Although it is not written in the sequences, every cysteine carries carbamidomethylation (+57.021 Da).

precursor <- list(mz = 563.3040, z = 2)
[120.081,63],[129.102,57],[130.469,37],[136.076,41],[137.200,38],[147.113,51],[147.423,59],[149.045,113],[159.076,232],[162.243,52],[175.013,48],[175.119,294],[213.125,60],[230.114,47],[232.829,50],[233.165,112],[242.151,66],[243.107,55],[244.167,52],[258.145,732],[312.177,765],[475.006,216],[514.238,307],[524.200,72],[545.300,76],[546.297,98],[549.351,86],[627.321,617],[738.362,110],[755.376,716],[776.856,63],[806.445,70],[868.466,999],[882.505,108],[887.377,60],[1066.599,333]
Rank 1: TGVLQLSDHR
Posterior probability: 99%
Not ruled out: none found
Theoretical neutral mass: 1124.5938 Da
Precursor mass error: -0.3 ppm
Bonds covered: 7 of 9
Neutral mass: 1124.593 Da
Peak labels: {"159.076": "b2", "175.119": "y1", "242.151": "internal LQ", "258.145": "b3", "312.177": "y2", "514.238": "y4", "627.321": "y5", "755.376": "y6", "868.466": "y7"}

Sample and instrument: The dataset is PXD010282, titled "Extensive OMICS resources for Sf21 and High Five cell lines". Organisms in this study: Spodoptera frugiperda and Trichoplusia ni. Proteins were subjected to digestion with trypsin. Fragment m/z values are singly charged equivalents where a charge could be assigned, and as recorded otherwise.